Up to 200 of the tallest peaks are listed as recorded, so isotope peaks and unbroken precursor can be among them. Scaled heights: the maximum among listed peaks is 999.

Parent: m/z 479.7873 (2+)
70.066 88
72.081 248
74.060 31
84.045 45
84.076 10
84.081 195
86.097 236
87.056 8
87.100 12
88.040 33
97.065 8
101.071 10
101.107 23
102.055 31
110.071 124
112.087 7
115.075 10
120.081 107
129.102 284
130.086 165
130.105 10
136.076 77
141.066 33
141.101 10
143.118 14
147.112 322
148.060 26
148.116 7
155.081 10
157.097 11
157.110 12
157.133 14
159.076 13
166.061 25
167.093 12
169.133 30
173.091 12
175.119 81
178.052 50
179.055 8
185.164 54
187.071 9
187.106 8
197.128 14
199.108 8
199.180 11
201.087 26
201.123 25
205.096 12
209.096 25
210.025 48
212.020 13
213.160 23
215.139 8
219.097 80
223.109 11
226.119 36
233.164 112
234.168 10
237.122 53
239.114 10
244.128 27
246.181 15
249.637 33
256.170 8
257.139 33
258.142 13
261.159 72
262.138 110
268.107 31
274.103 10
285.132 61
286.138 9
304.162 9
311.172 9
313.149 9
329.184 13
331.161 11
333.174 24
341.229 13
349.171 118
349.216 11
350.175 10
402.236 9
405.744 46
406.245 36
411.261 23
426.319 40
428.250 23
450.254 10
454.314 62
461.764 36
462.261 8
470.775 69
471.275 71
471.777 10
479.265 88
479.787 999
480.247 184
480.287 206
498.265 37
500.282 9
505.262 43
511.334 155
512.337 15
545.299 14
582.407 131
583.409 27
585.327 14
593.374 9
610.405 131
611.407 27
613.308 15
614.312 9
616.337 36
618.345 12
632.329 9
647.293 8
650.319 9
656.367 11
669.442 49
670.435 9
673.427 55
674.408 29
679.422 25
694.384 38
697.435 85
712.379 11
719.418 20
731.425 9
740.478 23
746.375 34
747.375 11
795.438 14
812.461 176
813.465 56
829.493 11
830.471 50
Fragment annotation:
72.081,imm. V
84.081,imm. K-17
86.097,imm. L/I
87.100,imm. L/I iso1
88.040,imm. D
101.107,imm. K
112.087,imm. R-17
129.102,y1-18
130.086,y1-17
130.105,y1-18 iso1
147.112,y1
148.116,y1 iso1
157.097,int. GV
187.106,int. VS
244.128,y2-18
256.170,b5^2
262.138,y2
331.161,y3-18
341.229,b3
349.171,y3
350.175,y3 iso1
426.319,a4
454.314,b4
471.275,parent-17^2
471.777,parent-17^2 iso1
479.787,parent^2
480.287,parent^2 iso1
505.262,y5
511.334,b5
512.337,b5 iso1
582.407,a6
583.409,a6 iso1
593.374,b6-17
610.405,b6
611.407,b6 iso1
618.345,y6
669.442,a7
679.422,b7-18
697.435,b7
731.425,y7
795.438,b8-17
812.461,b8
813.465,b8 iso1
Putative IDs:
  RALIGVSDK (99%)
Modified residues: none | Chemical formula: C41H75N13O13 | Monoisotopic mass: 957.5607 Da | Explained intensity: 60% | Backbone bonds with an ion: 7 of 8 | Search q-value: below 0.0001 | From protein: Bifunctional purine biosynthesis protein PurH (purH, A0A9R0NRI4) | Residues: 12-20 | Taxon: Amycolatopsis mediterranei | Neutral mass: 957.560 Da | Order taken from the database: R1-A2

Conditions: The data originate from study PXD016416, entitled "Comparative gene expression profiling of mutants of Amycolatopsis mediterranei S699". Sample species: Amycolatopsis mediterranei S699. Proteolytic enzyme: trypsin. Recorded on Q Exactive.